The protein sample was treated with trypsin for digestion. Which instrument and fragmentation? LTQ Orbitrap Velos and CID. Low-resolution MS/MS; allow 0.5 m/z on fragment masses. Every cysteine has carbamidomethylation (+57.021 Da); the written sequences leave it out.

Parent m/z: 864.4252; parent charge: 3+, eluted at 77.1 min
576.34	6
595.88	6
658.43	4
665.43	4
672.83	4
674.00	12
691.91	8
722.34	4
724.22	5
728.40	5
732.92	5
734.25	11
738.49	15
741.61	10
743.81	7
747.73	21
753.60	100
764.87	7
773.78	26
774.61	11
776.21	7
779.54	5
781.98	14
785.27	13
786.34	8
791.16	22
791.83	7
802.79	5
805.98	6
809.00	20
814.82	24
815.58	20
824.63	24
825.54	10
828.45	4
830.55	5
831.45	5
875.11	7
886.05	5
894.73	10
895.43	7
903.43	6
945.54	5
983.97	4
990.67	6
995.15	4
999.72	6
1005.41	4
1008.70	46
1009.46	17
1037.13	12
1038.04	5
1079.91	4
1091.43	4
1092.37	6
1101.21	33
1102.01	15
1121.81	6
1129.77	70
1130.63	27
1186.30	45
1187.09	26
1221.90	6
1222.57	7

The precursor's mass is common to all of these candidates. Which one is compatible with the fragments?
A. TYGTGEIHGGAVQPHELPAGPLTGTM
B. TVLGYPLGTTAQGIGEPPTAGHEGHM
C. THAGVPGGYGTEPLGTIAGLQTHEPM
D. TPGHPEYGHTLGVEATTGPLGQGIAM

D = TPGHPEYGHTLGVEATTGPLGQGIAM.

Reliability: almost certain, 99%
Fragment ions:
576.34  y6+
674.00  b13++
691.91  b21+++
738.49  b14++
753.60  b23+++
791.16  b24+++
824.63  b16++
875.11  b17++
903.43  b18++
1008.70  b20++
1037.13  b21++
1101.21  b22++
1129.77  b23++
1186.30  b24++